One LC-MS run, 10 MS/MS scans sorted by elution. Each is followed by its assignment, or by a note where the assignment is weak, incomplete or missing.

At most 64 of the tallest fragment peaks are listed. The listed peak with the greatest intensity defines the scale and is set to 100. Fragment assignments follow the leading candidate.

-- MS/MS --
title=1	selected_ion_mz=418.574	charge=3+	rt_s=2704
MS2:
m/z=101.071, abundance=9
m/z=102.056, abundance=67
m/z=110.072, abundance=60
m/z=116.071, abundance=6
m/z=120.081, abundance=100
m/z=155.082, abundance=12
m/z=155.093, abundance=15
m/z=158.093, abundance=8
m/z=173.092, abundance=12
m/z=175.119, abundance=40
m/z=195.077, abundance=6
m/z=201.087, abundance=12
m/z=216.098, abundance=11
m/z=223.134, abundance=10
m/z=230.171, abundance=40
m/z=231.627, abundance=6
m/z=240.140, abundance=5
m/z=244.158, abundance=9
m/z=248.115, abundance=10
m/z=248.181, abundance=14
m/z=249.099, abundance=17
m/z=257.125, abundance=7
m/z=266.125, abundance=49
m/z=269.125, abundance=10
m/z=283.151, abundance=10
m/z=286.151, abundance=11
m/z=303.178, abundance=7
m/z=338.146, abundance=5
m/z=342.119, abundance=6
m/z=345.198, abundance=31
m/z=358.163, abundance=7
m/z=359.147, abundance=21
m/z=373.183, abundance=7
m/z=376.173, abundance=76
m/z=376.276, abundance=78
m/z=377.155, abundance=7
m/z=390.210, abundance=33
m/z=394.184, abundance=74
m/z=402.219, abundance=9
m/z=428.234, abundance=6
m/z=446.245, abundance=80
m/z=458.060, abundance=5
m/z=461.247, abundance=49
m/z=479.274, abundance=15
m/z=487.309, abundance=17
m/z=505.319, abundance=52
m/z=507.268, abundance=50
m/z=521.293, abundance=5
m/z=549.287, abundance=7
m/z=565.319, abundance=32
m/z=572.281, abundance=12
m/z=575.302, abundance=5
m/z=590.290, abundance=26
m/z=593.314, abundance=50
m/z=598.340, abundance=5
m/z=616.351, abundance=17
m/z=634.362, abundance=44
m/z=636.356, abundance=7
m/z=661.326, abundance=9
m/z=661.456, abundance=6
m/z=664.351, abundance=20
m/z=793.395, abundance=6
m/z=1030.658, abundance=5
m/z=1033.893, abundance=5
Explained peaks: 376.276: y_1 | 505.319: y_2 | 634.362: y_3 | 266.125: b_2 | 394.184: b_3 | 507.268: b_4 | 487.309: y_2-H2O | 244.158: y_2-H2O^2 | 616.351: y_3-H2O | 248.115: b_2-H2O | 249.099: b_2-NH3 | 376.173: b_3-H2O | 377.155: b_3-NH3 | 479.274: a_4 | 101.071: immonium Q | 102.056: immonium E | 110.072: immonium H | 230.171: intact tag
Peptide: HQQLLEEK(tmt) (secure)
Formula: C52[13C]4H93N14[15N]O17 | Backbone bonds with an ion: 6 of 7

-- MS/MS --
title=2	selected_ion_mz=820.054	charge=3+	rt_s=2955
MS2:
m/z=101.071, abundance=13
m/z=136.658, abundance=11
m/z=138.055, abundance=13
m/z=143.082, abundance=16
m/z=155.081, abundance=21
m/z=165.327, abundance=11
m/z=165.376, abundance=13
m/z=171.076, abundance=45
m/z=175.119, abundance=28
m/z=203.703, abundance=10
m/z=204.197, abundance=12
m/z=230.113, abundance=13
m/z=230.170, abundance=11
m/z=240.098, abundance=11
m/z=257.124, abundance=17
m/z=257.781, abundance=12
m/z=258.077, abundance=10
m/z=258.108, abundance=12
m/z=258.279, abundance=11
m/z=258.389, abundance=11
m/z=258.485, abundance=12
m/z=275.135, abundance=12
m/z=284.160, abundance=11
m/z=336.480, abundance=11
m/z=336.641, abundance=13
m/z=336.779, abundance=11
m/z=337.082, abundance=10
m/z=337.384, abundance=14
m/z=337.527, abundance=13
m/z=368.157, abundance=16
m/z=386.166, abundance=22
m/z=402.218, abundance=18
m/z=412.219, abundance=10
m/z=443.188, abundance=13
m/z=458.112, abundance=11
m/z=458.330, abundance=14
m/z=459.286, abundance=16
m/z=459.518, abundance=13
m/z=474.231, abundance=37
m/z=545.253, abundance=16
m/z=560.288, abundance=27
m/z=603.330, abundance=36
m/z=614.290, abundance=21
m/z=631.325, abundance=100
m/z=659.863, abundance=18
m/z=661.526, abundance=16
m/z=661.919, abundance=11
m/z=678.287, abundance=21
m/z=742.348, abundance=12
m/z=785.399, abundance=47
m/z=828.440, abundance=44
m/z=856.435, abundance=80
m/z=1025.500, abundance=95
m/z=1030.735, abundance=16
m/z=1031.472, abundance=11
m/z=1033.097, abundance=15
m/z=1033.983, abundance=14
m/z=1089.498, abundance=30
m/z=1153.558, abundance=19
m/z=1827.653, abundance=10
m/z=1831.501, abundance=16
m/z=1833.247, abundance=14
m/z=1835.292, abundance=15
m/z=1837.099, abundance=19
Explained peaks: 175.119: y_1 | 474.231: y_4 | 678.287: y_6 | 1089.498: y_10 | 545.253: y_10^2 | 402.218: b_2 | 560.288: b_4 | 631.325: b_5 | 785.399: b_7 | 856.435: b_8 | 614.290: y_6-CH4SO | 742.348: y_7-CH4SO | 1025.500: y_10-CH4SO | 1153.558: y_12-CH4SO | 603.330: a_5 | 828.440: a_8 | 230.113: int(TGA) | 240.098: int(P(ox)GS-H2O) | 257.124: int(QGA) | 258.108: int(P(ox)GS) | 284.160: int(P(ox)GL) | 386.166: int(P(ox)GSQ) | 412.219: int(P(ox)GLQ) | 443.188: int(P(ox)GSQG) | 101.071: immonium Q | 230.170: intact tag
Peptide: (tmt)-GDTGAPGAP(ox)GSQGAP(ox)GLQGM(ox)P(ox)GER (outside chance)

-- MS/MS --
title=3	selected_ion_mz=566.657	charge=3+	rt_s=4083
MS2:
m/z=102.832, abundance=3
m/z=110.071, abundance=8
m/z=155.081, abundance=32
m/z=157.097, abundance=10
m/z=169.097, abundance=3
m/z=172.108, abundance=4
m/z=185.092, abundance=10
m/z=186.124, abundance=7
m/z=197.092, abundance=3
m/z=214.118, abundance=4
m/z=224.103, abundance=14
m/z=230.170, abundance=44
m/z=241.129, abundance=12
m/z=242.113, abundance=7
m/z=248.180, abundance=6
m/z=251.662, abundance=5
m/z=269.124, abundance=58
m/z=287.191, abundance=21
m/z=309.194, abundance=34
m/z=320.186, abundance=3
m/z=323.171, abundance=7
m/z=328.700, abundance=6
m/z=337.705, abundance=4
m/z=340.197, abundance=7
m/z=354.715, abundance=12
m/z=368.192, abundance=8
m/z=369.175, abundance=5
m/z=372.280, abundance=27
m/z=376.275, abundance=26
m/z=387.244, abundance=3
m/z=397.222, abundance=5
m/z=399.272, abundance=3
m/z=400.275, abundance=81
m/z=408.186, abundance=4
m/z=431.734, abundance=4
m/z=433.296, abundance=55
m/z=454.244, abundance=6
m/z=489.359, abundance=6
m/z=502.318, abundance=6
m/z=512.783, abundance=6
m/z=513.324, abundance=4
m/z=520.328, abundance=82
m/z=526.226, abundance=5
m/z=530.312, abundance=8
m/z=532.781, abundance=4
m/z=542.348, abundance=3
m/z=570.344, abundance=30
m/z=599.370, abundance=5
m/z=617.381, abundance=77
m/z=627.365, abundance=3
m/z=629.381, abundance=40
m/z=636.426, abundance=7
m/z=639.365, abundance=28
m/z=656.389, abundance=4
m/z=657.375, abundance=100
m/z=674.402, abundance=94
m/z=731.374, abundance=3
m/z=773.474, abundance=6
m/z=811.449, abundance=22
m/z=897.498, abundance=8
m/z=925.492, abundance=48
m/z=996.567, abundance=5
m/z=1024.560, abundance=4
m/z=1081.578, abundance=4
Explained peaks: 376.275: y_1 | 433.296: y_2 | 520.328: y_3 | 617.381: y_4 | 309.194: y_4^2 | 674.402: y_5 | 337.705: y_5^2 | 773.474: y_6 | 287.191: b_1 | 400.275: b_2 | 513.324: b_3 | 570.344: b_4 | 657.375: b_5 | 811.449: b_7 | 925.492: b_8 | 1024.560: b_9 | 1081.578: b_10 | 502.318: y_3-H2O | 251.662: y_3-H2O^2 | 599.370: y_4-H2O | 656.389: y_5-H2O | 328.700: y_5-H2O^2 | 512.783: y_9-NH3^2 | 639.365: b_5-H2O | 372.280: a_2 | 542.348: a_4 | 629.381: a_5 | 897.498: a_8 | 996.567: a_9 | 155.081: int(PG) | 157.097: int(VG) | 185.092: int(SP) | 186.124: int(NV-CO) | 214.118: int(NV) | 224.103: int(GSP-H2O) | 242.113: int(GSP) | 269.124: int(PGN) | 368.192: int(PGNV) | 526.226: int(P(ox)GSPGN) | 230.170: intact tag
Peptide: (tmt)-GLP(ox)GSPGNVGPSGK(tmt) (probable)
Formula: C68[13C]8H126N18[15N]2O23 | Backbone bonds with an ion: 12 of 13

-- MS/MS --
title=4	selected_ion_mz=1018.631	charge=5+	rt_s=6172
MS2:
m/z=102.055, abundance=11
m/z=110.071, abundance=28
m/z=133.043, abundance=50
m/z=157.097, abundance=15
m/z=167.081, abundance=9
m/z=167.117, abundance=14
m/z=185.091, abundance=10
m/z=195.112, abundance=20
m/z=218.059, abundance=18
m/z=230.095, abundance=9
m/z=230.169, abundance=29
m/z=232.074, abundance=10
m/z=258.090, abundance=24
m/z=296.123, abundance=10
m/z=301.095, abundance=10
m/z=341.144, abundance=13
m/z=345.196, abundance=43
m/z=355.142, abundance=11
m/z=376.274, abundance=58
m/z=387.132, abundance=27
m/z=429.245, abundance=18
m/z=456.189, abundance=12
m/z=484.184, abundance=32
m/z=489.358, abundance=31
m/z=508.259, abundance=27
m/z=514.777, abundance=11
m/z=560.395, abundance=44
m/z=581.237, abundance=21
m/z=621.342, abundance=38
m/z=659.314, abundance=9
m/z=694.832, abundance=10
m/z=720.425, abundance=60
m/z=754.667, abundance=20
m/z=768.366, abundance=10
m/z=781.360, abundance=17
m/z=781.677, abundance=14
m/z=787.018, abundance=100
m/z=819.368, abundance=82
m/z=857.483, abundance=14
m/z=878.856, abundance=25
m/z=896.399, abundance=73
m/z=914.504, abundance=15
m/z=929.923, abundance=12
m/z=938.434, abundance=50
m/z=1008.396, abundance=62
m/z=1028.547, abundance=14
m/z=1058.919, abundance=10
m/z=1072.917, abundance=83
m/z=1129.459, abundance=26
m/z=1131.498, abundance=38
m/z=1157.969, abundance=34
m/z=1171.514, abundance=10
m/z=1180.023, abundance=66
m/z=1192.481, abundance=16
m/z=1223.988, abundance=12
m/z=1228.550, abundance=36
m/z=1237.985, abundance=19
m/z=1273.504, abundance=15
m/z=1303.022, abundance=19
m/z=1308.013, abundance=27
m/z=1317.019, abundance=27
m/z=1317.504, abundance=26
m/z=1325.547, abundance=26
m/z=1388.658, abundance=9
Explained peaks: 376.274: y_1 | 489.358: y_2 | 560.395: y_3 | 720.425: y_4 | 857.483: y_5 | 429.245: y_5^2 | 914.504: y_6 | 1028.547: y_7 | 514.777: y_7^2 | 659.314: y_9^2 | 1388.658: y_10 | 694.832: y_10^2 | 768.366: y_11^2 | 938.434: y_14^2 | 1131.498: y_17^2 | 754.667: y_17^3 | 1180.023: y_18^2 | 787.018: y_18^3 | 1228.550: y_19^2 | 819.368: y_19^3 | 345.196: b_1 | 508.259: b_2 | 621.342: b_3 | 896.399: b_5 | 1325.547: b_9 | 878.856: b_12^2 | 1008.396: b_15^2 | 1072.917: b_16^2 | 1129.459: b_17^2 | 1157.969: b_18^2 | 1237.985: b_19^2 | 1273.504: b_20^2 | 1317.019: b_21^2 | 929.923: y_14-NH3^2 | 1171.514: y_18-NH3^2 | 1308.013: b_21-H2O^2 | 157.097: int(SP-CO) | 167.081: int(SP-H2O) | 167.117: int(PP-CO) | 185.091: int(SP) | 195.112: int(PP) | 218.059: int(GC(cam)) | 230.095: int(PC(cam)-CO) | 232.074: int(C(cam)A) | 258.090: int(PC(cam)) | 341.144: int(EPN) | 355.142: int(PPC(cam)) | 387.132: int(PC(cam)E) | 484.184: int(PPC(cam)E) | 581.237: int(PPPC(cam)E) | 102.055: immonium E | 110.071: immonium H | 133.043: immonium C(cam) | 230.169: intact tag
Peptide: (tmt)-DYLC(cam)DGQEDC(cam)RDGSDELGC(cam)ASPPPC(cam)EPNEFAC(cam)ENGHC(cam)ALK(tmt) selected as M+1 (secure)
Formula: C201[13C]8H317N57[15N]2O77S6 | Backbone bonds with an ion: 26 of 39

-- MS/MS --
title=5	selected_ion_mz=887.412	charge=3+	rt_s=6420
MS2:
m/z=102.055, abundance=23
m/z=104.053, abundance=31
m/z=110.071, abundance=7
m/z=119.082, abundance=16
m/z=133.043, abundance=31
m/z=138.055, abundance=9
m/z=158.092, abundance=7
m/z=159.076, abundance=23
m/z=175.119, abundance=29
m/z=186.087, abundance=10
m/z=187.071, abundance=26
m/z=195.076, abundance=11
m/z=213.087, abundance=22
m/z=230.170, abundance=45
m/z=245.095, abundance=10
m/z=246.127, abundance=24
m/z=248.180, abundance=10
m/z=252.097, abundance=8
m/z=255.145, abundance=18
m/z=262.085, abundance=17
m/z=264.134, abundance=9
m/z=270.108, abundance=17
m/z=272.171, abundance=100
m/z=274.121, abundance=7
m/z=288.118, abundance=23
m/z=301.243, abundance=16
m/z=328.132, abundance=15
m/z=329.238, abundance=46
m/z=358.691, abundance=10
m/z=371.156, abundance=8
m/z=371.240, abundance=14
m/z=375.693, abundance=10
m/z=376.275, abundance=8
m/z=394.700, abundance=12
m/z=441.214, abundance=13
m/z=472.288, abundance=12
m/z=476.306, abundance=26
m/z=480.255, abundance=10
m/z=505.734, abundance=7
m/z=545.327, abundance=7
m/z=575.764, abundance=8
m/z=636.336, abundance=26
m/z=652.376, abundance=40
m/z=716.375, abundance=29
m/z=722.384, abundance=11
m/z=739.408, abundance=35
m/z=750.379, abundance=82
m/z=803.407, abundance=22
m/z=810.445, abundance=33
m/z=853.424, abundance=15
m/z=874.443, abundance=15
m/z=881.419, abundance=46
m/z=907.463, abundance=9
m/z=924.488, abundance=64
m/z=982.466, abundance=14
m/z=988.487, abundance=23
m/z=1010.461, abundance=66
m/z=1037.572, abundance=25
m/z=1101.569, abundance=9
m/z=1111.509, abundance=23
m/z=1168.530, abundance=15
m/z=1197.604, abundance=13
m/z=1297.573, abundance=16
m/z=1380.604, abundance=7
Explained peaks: 175.119: y_1 | 272.171: y_2 | 371.240: y_3 | 472.288: y_4 | 716.375: y_6 | 358.691: y_6^2 | 803.407: y_7 | 874.443: y_8 | 988.487: y_9 | 1101.569: y_10 | 329.238: b_1 | 476.306: b_2 | 636.336: b_3 | 750.379: b_4 | 881.419: b_5 | 1010.461: b_6 | 1111.509: b_7 | 1168.530: b_8 | 1297.573: b_9 | 158.092: y_1-NH3 | 255.145: y_2-NH3 | 652.376: y_6-CH4SO | 739.408: y_7-CH4SO | 810.445: y_8-CH4SO | 924.488: y_9-CH4SO | 1037.572: y_10-CH4SO | 1197.604: y_11-CH4SO | 1380.604: b_10-H2O | 301.243: a_1 | 722.384: a_4 | 853.424: a_5 | 982.466: a_6 | 159.076: int(TG) | 186.087: int(NA) | 187.071: int(GE) | 245.095: int(PM(ox)) | 246.127: int(C(cam)I-CO) | 262.085: int(TC(cam)) | 270.108: int(ETG-H2O) | 274.121: int(C(cam)I) | 288.118: int(ETG) | 102.055: immonium E | 104.053: immonium M | 133.043: immonium C(cam) | 230.170: intact tag
Peptide: (tmt)-VFC(cam)NMETGETC(cam)INASPM(ox)TVPR selected as M+1 (favoured); (tmt)-VFC(cam)NMETGETC(cam)INASP(ox)MTVPR selected as M+1 (outside chance)

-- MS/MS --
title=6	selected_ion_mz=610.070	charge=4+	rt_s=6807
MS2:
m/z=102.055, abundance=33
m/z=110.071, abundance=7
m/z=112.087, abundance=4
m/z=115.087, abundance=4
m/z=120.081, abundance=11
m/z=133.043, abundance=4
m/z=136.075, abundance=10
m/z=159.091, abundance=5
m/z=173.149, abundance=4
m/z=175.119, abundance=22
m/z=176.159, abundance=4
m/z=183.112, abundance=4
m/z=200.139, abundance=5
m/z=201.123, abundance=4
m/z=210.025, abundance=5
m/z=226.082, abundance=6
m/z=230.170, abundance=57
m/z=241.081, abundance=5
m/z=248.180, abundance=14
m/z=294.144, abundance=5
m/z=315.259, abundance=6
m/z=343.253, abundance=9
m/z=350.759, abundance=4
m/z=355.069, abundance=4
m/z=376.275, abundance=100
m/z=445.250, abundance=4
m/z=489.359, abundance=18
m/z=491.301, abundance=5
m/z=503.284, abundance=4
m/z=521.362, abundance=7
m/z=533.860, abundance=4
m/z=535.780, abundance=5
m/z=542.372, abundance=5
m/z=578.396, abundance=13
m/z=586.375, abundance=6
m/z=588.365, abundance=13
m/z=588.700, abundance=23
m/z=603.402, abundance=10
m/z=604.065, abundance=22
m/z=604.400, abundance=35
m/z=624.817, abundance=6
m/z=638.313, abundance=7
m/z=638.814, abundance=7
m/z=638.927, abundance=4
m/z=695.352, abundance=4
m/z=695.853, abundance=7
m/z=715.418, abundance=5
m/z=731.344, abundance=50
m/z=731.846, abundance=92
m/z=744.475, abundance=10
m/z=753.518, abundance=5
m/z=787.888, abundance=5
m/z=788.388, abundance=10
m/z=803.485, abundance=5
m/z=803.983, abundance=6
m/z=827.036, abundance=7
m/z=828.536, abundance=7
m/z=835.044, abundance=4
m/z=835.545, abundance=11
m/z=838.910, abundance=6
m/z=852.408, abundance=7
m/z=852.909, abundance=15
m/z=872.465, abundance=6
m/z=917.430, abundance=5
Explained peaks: 376.275: y_1 | 489.359: y_2 | 603.402: y_3 | 343.253: b_1 | 503.284: b_2 | 445.250: b_5^2 | 638.313: b_8^2 | 731.344: b_10^2 | 787.888: b_11^2 | 852.408: b_12^2 | 586.375: y_3-NH3 | 715.418: y_4-NH3 | 872.465: b_5-NH3 | 315.259: a_1 | 102.055: immonium E | 112.087: immonium R-NH3 | 133.043: immonium C(cam) | 230.170: intact tag | 604.400: y_3 13C | 638.814: b_8^2 13C | 731.846: b_10^2 13C | 788.388: b_11^2 13C | 852.909: b_12^2 13C
Peptide: (tmt)-LC(cam)MVRPC(cam)EADLEENIK(tmt) selected as M+2 (secure)
Formula: C97[13C]8H177N25[15N]2O32S3 | Backbone bonds with an ion: 10 of 15

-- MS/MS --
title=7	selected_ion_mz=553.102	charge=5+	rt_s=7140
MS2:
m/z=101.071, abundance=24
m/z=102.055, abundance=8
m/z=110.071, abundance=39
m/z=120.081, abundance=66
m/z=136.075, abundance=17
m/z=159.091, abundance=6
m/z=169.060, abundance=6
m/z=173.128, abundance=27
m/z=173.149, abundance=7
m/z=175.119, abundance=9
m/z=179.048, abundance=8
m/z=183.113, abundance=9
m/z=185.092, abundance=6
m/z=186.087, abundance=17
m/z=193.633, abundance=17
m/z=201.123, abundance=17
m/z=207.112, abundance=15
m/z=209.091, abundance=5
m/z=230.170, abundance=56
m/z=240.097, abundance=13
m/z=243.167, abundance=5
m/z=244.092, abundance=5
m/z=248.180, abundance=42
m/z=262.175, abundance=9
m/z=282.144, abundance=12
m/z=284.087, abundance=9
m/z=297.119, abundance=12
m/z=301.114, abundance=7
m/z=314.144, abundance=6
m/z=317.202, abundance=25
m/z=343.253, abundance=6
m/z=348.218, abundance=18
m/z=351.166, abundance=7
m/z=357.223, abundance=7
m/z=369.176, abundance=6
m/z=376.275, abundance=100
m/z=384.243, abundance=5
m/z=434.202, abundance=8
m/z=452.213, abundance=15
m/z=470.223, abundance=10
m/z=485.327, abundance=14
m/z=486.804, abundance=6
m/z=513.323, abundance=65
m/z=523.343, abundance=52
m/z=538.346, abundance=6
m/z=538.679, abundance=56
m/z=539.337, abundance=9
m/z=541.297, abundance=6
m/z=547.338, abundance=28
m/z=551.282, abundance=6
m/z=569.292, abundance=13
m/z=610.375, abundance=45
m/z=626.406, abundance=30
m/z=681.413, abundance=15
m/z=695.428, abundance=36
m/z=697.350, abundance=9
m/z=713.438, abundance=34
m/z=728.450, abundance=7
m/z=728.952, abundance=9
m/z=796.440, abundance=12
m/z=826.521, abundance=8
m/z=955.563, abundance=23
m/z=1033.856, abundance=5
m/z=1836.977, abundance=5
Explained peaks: 376.275: y_1 | 523.343: y_2 | 262.175: y_2^2 | 610.375: y_3 | 681.413: y_4 | 796.440: y_5 | 317.202: b_1 | 513.323: b_3 | 626.406: b_4 | 713.438: b_5 | 826.521: b_6 | 955.563: b_7 | 1836.977: b_16 | 695.428: b_5-H2O | 485.327: a_3 | 173.128: int(IS-CO) | 183.113: int(IS-H2O) | 185.092: int(PS) | 186.087: int(QG) | 201.123: int(IS) | 244.092: int(QD) | 282.144: int(PPS) | 301.114: int(GQD) | 314.144: int(QQG) | 369.176: int(PPSS) | 470.223: int(PPSST) | 569.292: int(PPSSTV) | 101.071: immonium Q | 102.055: immonium E | 120.081: immonium F | 230.170: intact tag
Peptide: (tmt)-SPVISIEPPSSTVQQGQDASFK(tmt) selected as M+1 (secure)
Formula: C116[13C]8H200N28[15N]2O40 | Backbone bonds with an ion: 12 of 21

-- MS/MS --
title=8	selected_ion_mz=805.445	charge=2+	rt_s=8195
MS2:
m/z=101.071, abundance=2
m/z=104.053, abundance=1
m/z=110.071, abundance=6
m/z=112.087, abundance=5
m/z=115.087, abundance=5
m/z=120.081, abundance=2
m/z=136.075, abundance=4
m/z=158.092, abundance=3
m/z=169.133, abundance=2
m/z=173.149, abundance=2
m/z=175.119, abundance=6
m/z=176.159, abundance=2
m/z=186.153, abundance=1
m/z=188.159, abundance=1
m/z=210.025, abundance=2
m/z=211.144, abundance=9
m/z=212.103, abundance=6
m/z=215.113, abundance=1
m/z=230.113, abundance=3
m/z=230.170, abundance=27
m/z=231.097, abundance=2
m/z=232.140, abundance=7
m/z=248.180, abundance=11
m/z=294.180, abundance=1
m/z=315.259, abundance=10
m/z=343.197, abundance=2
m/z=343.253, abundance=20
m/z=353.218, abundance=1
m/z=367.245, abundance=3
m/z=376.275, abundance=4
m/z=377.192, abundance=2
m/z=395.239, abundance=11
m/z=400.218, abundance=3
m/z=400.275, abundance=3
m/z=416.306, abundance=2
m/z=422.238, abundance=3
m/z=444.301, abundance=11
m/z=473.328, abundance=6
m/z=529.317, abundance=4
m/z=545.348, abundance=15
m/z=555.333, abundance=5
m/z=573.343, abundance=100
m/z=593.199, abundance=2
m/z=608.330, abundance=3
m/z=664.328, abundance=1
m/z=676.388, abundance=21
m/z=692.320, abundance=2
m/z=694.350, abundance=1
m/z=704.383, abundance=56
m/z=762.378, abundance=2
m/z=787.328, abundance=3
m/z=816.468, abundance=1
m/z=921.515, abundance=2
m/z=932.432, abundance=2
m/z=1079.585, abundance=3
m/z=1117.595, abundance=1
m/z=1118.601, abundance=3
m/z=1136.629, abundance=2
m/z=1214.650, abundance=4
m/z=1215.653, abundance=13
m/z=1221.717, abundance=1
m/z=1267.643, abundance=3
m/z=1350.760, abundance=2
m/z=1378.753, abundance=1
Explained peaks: 175.119: y_1 | 921.515: y_9 | 1079.585: y_11 | 1267.643: y_13 | 343.253: b_1 | 400.275: b_2 | 158.092: y_1-NH3 | 315.259: a_1 | 104.053: immonium M | 112.087: immonium R-NH3 | 136.075: immonium Y | 230.170: intact tag
Peptide: (tmt)-IGMGTGAGAYILTR (uncertain)

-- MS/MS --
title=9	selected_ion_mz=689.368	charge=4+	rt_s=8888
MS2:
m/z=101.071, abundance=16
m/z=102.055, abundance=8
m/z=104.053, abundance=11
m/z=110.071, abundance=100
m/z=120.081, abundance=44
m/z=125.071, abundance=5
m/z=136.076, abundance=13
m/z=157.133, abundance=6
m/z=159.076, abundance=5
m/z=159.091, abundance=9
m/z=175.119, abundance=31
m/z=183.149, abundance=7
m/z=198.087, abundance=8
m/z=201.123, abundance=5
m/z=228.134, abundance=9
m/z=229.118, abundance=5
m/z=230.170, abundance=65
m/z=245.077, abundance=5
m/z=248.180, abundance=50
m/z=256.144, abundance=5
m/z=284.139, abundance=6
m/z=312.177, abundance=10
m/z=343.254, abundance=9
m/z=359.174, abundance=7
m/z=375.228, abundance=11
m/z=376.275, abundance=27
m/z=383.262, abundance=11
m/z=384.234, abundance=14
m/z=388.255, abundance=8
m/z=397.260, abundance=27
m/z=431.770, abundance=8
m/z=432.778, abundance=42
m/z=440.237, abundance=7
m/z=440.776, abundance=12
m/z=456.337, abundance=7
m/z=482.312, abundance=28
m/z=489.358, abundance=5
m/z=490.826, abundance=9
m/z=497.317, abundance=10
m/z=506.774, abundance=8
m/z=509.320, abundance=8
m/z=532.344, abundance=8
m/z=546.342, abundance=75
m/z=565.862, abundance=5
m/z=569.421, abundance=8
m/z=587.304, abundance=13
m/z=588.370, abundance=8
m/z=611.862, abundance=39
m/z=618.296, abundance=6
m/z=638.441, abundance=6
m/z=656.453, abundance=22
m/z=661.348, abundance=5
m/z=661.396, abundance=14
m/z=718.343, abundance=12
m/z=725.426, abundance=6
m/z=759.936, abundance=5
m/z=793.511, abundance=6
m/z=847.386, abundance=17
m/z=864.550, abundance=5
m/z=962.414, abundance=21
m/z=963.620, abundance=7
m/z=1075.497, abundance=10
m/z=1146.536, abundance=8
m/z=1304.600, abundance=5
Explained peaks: 175.119: y_1 | 312.177: y_2 | 440.237: y_3 | 587.304: y_4 | 718.343: y_5 | 847.386: y_6 | 962.414: y_7 | 1075.497: y_8 | 359.174: y_8^3 | 1146.536: y_9 | 1304.600: y_11 | 343.254: b_1 | 456.337: b_2 | 569.421: b_3 | 656.453: b_4 | 793.511: b_5 | 397.260: b_5^2 | 864.550: b_6 | 432.778: b_6^2 | 963.620: b_7 | 482.312: b_7^2 | 546.342: b_8^2 | 611.862: b_9^2 | 661.396: b_10^2 | 725.426: b_11^2 | 638.441: b_4-H2O | 388.255: b_5-H2O^2 | 759.936: b_12-H2O^2 | 159.076: int(SA) | 201.123: int(LS) | 228.134: int(VQ) | 229.118: int(LD) | 245.077: int(DE) | 101.071: immonium Q | 102.055: immonium E | 104.053: immonium M | 110.071: immonium H | 120.081: immonium F | 230.170: intact tag
Peptide: (tmt)-LILSHAVQMVQSAALDEMFQHR selected as M+1 (secure)
Formula: C118[13C]4H198N33[15N]O34S2 | Backbone bonds with an ion: 20 of 21

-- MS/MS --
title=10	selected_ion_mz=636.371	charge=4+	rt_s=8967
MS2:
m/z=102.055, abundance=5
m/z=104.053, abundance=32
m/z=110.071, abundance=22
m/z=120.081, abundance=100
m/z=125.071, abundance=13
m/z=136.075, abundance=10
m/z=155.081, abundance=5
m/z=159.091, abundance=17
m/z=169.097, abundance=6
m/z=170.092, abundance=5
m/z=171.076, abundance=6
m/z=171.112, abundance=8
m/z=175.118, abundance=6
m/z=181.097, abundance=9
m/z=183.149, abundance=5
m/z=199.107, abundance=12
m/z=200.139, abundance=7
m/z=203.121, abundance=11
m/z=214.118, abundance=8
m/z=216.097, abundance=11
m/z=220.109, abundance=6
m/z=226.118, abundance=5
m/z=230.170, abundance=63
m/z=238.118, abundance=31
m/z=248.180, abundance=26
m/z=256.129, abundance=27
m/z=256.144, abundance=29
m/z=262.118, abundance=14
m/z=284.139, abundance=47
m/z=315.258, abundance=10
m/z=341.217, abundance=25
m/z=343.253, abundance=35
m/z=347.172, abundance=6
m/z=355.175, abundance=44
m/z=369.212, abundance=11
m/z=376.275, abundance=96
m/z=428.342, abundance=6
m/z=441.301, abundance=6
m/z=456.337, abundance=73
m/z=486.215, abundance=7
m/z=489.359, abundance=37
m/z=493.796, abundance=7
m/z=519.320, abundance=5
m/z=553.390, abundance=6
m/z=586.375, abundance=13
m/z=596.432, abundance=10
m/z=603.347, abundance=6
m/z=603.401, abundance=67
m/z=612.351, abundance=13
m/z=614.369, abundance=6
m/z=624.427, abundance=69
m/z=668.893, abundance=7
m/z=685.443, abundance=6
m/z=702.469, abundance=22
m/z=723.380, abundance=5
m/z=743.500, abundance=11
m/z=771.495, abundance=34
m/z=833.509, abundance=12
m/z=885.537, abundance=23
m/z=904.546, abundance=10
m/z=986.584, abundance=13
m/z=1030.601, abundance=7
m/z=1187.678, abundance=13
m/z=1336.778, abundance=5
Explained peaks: 376.275: y_1 | 489.359: y_2 | 603.401: y_3 | 702.469: y_4 | 833.509: y_5 | 904.546: y_6 | 1187.678: y_8 | 343.253: b_1 | 456.337: b_2 | 553.390: b_3 | 624.427: b_4 | 771.495: b_5 | 885.537: b_6 | 986.584: b_7 | 586.375: y_3-NH3 | 685.443: y_4-NH3 | 1336.778: b_11-H2O | 315.258: a_1 | 428.342: a_2 | 596.432: a_4 | 743.500: a_5 | 169.097: int(PA) | 171.112: int(GI) | 181.097: int(TP-H2O) | 199.107: int(TP) | 214.118: int(VN) | 216.097: int(NT) | 238.118: int(PTG-H2O) | 256.129: int(PTG) | 256.144: int(PW-CO) | 262.118: int(FN) | 284.139: int(PW) | 355.175: int(PWA) | 369.212: int(PTGI) | 486.215: int(PWAM) | 104.053: immonium M | 120.081: immonium F | 159.091: immonium W | 230.170: intact tag
Peptide: (tmt)-LLPAFNTPTGIPWAMVNLK(tmt) selected as M+1 (secure)
Formula: C115[13C]8H195N25[15N]2O28S | Backbone bonds with an ion: 14 of 18

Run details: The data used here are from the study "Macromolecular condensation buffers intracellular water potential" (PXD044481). The sample was obtained from Mus musculus. Conditions of this sample: material: primary lung fibroblasts; tmt channels: control, hypoosmotic, hyperosmotic, low temperature, high temperature (duplicates) mixed in one run. Proteins were proteolysed with trypsin. Precursors were fragmented using HCD; instrument: Q Exactive.